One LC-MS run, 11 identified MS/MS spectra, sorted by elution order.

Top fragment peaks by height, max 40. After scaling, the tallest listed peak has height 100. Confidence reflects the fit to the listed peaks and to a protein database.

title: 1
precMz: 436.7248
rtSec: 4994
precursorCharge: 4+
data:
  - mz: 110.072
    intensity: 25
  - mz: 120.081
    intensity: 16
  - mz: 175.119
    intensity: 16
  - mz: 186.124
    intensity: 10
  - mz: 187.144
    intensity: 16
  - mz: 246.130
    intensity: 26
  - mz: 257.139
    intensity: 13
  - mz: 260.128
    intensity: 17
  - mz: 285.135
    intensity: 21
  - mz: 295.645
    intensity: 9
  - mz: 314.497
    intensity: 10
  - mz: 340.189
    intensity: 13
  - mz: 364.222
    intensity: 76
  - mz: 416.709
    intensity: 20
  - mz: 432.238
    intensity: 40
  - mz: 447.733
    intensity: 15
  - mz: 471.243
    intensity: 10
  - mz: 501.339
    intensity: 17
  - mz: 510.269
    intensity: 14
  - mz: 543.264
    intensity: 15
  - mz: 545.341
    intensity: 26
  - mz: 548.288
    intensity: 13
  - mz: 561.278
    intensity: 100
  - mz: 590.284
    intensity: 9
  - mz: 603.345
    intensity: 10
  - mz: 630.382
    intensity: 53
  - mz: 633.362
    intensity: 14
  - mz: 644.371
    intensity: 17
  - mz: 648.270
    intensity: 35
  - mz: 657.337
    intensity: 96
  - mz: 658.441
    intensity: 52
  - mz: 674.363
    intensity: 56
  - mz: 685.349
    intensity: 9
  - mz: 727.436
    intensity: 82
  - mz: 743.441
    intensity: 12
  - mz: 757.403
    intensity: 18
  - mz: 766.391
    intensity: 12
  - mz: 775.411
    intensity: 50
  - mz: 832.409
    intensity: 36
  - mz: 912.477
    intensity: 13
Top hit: HFPHAIEHTIEWAR
Est. probability: 99%
Cleavages seen: 9 of 13
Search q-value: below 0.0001
Peak assignments:
Imm-H: 110.072
Imm-F: 120.081
y1: 175.119
a2: 257.139
b4++: 260.128
b2: 285.135
b5++: 295.645
b7++: 416.709
y3: 432.238
y7-H2O++: 447.733
y4-H2O: 543.264
y4: 561.278
b5: 590.284
y5-NH3: 657.337
y5: 674.363
y6-H2O: 757.403
y6: 775.411
b7: 832.409
y7: 912.477

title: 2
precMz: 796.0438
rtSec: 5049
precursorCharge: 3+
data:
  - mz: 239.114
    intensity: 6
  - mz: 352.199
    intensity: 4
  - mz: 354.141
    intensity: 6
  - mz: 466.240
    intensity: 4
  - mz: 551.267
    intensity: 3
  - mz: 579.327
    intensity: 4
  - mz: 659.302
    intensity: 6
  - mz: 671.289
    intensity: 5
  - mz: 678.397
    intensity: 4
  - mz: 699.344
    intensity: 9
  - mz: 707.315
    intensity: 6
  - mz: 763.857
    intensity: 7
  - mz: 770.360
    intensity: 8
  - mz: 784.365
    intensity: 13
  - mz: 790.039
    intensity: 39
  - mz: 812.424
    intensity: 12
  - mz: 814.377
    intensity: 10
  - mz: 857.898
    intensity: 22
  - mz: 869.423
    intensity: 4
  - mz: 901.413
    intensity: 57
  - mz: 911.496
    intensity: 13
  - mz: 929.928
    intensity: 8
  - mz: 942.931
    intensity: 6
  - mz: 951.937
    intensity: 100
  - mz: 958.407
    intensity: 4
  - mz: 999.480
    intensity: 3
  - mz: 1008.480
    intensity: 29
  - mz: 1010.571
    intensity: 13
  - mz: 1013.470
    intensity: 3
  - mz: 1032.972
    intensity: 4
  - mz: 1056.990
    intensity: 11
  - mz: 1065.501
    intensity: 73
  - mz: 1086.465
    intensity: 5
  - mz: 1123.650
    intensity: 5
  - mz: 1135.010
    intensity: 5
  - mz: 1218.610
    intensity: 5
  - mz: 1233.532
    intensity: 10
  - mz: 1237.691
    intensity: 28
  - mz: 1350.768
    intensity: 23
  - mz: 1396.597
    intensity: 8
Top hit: QQNLTSSTLYFQC[Carbamidomethyl]RPEEER
Est. probability: 99%
Cleavages seen: 9 of 18
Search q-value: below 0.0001
Protein match: SAG-related sequence protein SRS48K (TGVEG_441960, V4YIR2)
Protein's organism: Toxoplasma gondii
Peak assignments:
b2-H2O: 239.114
b3-NH3: 354.141
b4-H2O: 466.240
y5: 659.302
y10++: 707.315
y11++: 763.857
prec-H2O+++: 790.039
y12++: 814.377
y13++: 857.898
y14++: 901.413
y15-H2O++: 942.931
y15++: 951.937
y7-NH3: 958.407
y16-H2O++: 999.480
y16++: 1008.480
b17-H2O++: 1032.972
y17-NH3++: 1056.990
y17++: 1065.501
y8-NH3: 1086.465
y9-NH3: 1233.532
y10-NH3: 1396.597

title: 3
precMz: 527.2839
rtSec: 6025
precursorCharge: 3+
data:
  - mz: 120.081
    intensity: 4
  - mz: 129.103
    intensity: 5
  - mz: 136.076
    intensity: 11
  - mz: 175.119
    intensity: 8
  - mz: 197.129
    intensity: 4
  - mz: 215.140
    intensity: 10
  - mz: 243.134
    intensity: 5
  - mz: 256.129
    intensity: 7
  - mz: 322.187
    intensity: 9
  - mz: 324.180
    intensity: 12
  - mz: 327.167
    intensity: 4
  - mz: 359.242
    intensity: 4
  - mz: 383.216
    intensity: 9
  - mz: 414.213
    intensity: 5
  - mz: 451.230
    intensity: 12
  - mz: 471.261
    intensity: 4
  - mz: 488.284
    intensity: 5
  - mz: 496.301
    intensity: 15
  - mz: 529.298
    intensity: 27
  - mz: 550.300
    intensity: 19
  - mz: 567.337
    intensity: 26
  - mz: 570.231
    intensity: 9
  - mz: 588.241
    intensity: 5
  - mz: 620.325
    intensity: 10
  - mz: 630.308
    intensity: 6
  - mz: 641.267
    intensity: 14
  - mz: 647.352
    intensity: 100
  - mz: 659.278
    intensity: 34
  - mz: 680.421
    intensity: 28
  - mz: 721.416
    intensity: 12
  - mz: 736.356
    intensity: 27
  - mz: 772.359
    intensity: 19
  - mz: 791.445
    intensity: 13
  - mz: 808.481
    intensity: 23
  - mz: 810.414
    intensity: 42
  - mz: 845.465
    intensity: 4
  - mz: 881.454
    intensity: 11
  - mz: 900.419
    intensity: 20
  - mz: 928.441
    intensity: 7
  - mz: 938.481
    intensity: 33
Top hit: HGYETALQLAIHAR
Est. probability: 99%
Cleavages seen: 8 of 13
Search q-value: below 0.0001
Protein match: AP2 domain transcription factor AP2X-7 (BN1205_031045, V4ZAZ4)
Protein's organism: Toxoplasma gondii
Peak assignments:
Imm-Y: 136.076
y1: 175.119
internal AIH: 322.187
y3: 383.216
y4: 496.301
y5: 567.337
b5-H2O: 570.231
b5: 588.241
b6-H2O: 641.267
b6: 659.278
y6: 680.421
b7: 772.359
y7: 808.481
b8: 900.419

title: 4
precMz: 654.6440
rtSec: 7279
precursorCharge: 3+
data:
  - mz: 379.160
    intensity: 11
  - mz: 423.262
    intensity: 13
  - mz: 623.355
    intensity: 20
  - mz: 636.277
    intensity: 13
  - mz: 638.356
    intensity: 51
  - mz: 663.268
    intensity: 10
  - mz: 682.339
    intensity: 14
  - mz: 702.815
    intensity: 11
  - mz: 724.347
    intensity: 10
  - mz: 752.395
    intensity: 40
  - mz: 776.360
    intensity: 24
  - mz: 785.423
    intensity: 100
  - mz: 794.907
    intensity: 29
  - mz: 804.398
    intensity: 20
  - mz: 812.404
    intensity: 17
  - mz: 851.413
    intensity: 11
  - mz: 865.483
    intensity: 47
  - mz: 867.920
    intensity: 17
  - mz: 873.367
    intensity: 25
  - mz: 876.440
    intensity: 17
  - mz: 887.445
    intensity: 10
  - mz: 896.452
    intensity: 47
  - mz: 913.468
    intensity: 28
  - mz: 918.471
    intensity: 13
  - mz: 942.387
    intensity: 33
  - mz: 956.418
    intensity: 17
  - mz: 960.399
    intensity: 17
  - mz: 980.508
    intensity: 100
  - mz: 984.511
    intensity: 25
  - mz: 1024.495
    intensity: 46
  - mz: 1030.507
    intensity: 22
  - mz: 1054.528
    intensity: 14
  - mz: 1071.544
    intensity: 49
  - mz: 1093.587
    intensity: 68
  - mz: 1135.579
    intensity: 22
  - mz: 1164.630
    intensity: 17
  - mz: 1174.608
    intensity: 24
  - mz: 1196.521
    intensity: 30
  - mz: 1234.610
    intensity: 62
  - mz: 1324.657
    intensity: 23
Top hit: EEDPEKYSAQFSQYIK
Est. probability: 99%
Cleavages seen: 8 of 15
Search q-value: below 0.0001
Protein match: Ribosomal protein L5, putative (BN1205_011140, B9PV52)
Protein's organism: Toxoplasma gondii
Peak assignments:
internal SQY: 379.160
y3: 423.262
y5: 638.356
y6: 785.423
y13++: 794.907
b7-H2O: 873.367
y7-NH3: 896.452
y7: 913.468
b8-H2O: 960.399
y8: 984.511
y9-NH3: 1054.528
y9: 1071.544
y10: 1234.610

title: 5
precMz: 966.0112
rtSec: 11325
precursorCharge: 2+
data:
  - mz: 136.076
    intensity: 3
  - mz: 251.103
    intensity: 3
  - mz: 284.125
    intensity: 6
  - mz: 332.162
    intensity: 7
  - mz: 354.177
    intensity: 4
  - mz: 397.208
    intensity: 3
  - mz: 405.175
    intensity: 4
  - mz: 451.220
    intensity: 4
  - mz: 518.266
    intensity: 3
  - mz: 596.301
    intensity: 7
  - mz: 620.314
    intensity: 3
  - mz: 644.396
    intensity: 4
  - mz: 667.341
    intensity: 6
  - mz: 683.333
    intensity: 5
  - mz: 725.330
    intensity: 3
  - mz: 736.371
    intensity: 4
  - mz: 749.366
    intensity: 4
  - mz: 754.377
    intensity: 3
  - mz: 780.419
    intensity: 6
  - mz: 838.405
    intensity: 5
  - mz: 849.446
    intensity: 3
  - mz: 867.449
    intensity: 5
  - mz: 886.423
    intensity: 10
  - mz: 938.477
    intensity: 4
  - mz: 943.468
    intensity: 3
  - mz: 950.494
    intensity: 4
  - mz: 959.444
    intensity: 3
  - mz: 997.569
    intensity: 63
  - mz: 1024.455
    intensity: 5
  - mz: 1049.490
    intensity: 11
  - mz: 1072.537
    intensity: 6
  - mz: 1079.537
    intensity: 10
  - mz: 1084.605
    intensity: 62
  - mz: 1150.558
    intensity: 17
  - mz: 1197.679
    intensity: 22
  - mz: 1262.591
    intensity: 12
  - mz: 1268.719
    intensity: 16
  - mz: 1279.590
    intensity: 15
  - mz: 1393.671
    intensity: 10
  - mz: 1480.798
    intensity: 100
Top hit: YSVTPDALSPQQLEALAK
Est. probability: 90%
Cleavages seen: 7 of 17
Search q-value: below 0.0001
Peak assignments:
Imm-Y: 136.076
b2: 251.103
internal PDA: 284.125
b3-H2O: 332.162
internal PQQ: 354.177
internal PDAL: 397.208
b4: 451.220
internal PQQLE: 596.301
y6: 644.396
internal PQQLEA: 667.341
y9: 997.569
y10: 1084.605
y11: 1197.679
y12: 1268.719
y14: 1480.798

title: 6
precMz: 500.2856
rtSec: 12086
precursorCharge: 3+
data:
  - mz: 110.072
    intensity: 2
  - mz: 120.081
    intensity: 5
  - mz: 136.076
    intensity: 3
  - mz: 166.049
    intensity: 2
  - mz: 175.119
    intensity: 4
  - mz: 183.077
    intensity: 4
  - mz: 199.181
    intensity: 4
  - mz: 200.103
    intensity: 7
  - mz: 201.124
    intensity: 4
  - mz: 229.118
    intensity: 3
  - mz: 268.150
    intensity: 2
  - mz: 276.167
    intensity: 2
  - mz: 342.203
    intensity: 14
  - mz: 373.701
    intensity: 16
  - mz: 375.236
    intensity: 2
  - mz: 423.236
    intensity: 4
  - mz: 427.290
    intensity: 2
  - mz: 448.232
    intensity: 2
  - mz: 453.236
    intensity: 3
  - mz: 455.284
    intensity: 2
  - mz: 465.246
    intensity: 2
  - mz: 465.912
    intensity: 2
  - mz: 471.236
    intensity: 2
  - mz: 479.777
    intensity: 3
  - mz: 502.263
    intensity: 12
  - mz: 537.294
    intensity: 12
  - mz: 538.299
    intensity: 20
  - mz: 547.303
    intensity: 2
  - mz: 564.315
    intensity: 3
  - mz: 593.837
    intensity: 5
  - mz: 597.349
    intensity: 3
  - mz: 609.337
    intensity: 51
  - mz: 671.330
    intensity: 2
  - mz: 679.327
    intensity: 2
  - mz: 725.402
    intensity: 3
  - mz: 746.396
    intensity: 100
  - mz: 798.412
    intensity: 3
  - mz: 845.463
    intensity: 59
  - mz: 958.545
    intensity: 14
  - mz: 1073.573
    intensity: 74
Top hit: AQLIDIVHAYVTR
Est. probability: 99%
Cleavages seen: 11 of 12
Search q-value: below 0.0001
Protein match: P-type Cu(+) transporter (BN1205_096110, B6K8Q8)
Protein's organism: Toxoplasma gondii
Peak assignments:
Imm-H: 110.072
Imm-Y: 136.076
y1: 175.119
b2-NH3: 183.077
b2: 200.103
internal VT: 201.124
internal ID: 229.118
y2: 276.167
internal LID: 342.203
y6++: 373.701
y3: 375.236
y7++: 423.236
internal LIDI: 455.284
internal DIVH: 465.246
internal VHAY: 471.236
y8++: 479.777
y9++: 537.294
y4: 538.299
y10++: 593.837
y5: 609.337
y6: 746.396
y7: 845.463
y8: 958.545
y9: 1073.573

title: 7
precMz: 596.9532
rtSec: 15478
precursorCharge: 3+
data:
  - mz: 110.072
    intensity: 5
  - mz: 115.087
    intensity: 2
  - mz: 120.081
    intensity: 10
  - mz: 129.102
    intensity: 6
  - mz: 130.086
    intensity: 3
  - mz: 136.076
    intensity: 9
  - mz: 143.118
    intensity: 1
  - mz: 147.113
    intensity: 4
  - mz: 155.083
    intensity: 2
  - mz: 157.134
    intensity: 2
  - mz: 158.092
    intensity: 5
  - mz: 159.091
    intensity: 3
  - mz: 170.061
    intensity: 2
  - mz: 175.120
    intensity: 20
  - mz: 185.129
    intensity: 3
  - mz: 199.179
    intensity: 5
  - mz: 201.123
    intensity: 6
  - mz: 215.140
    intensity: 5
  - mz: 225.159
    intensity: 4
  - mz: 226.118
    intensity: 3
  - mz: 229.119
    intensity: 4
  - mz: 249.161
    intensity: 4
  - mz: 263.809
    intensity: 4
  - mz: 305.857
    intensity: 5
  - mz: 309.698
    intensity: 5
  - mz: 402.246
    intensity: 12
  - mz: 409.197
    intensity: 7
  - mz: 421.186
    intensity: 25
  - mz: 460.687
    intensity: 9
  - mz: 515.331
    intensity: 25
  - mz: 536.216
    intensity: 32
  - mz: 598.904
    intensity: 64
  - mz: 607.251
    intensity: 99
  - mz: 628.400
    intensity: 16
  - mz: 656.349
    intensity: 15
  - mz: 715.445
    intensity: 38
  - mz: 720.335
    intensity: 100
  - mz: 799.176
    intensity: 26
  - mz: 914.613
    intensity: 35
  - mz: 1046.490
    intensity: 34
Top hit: AQGDLEEAAALLADMDR
Est. probability: 90%
Cleavages seen: 5 of 16
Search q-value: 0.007
Peak assignments:
internal AL-CO: 157.134
y1-NH3: 158.092
y1: 175.120
internal AL: 185.129
internal DL-CO: 201.123
internal DL: 229.119
y3: 421.186
y4: 536.216
y5: 607.251
y6: 720.335

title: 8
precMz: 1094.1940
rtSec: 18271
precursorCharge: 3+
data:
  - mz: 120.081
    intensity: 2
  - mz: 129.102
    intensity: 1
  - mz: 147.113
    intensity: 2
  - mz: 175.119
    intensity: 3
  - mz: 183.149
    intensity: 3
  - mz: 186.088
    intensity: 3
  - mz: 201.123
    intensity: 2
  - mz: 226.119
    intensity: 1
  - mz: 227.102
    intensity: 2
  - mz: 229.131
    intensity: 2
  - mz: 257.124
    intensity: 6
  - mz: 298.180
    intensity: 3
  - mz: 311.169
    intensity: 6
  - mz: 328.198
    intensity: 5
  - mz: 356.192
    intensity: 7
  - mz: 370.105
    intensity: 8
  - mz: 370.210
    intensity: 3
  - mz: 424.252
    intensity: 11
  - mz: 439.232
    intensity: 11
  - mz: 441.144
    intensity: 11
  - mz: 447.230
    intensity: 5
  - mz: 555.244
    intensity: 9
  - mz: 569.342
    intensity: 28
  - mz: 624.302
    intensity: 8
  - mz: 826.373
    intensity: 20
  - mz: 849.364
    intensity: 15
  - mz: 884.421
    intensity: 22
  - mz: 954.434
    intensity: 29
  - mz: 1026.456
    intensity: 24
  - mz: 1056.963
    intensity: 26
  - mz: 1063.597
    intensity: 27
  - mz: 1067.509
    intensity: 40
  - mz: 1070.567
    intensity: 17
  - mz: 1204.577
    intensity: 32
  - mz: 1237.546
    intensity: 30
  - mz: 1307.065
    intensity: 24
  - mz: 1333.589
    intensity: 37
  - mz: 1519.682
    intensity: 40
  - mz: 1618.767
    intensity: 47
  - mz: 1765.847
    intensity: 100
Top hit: AGGAVLSILDEM[Oxidation]ENVFVWEHLQSYEGQSR
Est. probability: 90%
Cleavages seen: 13 of 28
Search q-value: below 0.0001
Protein match: C-type mannose receptor 2 (MRC2, Q9UBG0)
Protein's organism: Homo sapiens
Peak assignments:
Imm-F: 120.081
y1: 175.119
b3: 186.088
internal LS: 201.123
a4: 229.131
b4: 257.124
a5: 328.198
b5: 356.192
y4: 447.230
y7: 826.373
y8: 954.434
y9: 1067.509
y10: 1204.577
y11: 1333.589
y12: 1519.682
y13: 1618.767
y14: 1765.847

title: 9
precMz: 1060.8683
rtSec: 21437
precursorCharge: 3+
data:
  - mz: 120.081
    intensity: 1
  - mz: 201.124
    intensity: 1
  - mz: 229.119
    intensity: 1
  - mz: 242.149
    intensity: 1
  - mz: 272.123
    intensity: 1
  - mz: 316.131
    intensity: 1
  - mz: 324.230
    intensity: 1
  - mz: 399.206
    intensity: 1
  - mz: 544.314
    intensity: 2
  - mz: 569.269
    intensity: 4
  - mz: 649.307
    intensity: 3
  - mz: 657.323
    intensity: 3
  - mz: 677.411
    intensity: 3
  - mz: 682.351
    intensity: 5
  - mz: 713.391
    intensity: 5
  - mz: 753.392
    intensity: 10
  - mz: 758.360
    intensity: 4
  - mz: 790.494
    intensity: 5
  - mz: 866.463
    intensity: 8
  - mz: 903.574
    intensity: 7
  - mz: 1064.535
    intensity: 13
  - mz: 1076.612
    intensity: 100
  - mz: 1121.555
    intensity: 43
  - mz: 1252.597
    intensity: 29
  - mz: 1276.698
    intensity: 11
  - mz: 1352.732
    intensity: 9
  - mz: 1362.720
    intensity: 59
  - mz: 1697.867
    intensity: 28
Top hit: AAEIFFETFNSPAM[Oxidation]FVSAQPILALYSSGR
Est. probability: 90%
Cleavages seen: 7 of 28
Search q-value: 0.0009
Protein match: Actin, putative (BN1205_003160, B9PQT4)
Protein's organism: Toxoplasma gondii
Peak assignments:
Imm-F: 120.081
b3: 272.123
internal PAM[Oxidation]: 316.131
internal PIL: 324.230
y5: 569.269
y6: 682.351
y7: 753.392
y8: 866.463
y10: 1076.612
y13: 1362.720

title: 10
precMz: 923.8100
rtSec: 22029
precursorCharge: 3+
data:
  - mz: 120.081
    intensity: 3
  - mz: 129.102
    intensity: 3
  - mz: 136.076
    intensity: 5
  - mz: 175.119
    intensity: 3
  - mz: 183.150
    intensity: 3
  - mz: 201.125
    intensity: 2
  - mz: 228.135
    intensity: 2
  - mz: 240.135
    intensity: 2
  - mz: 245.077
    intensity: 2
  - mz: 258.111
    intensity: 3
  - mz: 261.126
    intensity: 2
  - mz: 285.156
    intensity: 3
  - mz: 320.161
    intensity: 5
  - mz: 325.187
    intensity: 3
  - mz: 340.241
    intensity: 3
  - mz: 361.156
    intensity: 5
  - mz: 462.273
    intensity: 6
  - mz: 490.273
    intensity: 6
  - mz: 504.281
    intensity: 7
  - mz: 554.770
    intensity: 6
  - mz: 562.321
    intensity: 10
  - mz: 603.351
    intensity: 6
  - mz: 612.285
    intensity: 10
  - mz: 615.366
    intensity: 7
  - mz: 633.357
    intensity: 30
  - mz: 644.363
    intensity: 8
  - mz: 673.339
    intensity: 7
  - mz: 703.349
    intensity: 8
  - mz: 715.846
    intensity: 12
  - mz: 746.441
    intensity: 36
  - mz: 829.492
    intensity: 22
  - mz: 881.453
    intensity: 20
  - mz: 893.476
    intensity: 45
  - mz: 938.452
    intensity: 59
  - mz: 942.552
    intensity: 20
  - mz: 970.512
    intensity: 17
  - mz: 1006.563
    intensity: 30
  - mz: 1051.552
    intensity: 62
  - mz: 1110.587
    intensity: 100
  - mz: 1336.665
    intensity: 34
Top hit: VGYLGLSC[Carbamidomethyl]LLDEQSEVLM[Oxidation]LATNSIK
Est. probability: 90%
Cleavages seen: 7 of 24
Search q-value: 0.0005
Protein match: AP-1 complex subunit gamma (BN1205_098730, B6K954)
Protein's organism: Toxoplasma gondii
Peak assignments:
a2: 129.102
Imm-Y: 136.076
b3: 320.161
internal LSC[Carbamidomethyl]: 361.156
y5: 562.321
b6: 603.351
y6: 633.357
y7: 746.441
y8: 893.476
y9: 1006.563

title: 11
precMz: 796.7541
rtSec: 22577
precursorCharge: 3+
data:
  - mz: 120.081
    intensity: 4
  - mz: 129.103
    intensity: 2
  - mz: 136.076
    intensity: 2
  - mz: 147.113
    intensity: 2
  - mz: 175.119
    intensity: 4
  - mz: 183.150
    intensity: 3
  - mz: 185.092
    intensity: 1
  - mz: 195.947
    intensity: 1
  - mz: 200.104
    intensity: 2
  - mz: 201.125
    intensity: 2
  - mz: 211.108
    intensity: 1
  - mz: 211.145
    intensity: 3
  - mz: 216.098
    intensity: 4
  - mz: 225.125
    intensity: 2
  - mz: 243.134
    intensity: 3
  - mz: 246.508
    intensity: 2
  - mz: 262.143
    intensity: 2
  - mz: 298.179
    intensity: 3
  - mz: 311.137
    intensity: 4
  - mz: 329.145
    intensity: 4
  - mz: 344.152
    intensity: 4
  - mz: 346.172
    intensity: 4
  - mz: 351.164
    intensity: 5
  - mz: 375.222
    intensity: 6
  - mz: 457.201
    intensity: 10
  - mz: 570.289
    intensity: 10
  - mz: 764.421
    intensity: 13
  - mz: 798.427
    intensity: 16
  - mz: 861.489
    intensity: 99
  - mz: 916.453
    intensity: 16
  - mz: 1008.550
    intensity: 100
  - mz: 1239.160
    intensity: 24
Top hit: [Acetyl]-ASQQLPSDPLSTLFPSLEFLR
Est. probability: 90%
Cleavages seen: 7 of 20
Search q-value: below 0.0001
Peak assignments:
Imm-F: 120.081
y1: 175.119
internal LP-CO: 183.150
internal PS: 185.092
internal LS: 201.125
internal LP: 211.145
internal SQ: 216.098
internal LE-H2O: 225.125
internal LE: 243.134
b3-H2O: 311.137
b3: 329.145
b4: 457.201
b5: 570.289
y6: 764.421
y7: 861.489
y8: 1008.550

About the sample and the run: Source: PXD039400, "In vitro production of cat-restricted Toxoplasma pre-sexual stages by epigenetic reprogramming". The study covers Homo sapiens and Toxoplasma gondii RH. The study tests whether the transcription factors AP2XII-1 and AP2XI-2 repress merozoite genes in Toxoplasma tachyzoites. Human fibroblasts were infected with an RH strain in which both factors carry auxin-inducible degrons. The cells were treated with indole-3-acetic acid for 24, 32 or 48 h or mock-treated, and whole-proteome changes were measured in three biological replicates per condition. Conditions of this sample: strain: RH AP2XII-1 mAID / AP2XI-2 mAID; material: infected human foreskin fibroblast cells; genotype: AP2XII-1 and AP2XI-2 conditional double knockdown (auxin-inducible degron); treatment: indole-3-acetic acid (AP2 depletion); time: 48 h; medium: DMEM with 10% fetal bovine serum. Digestion: trypsin. Instrument for these spectra: Q Exactive HF.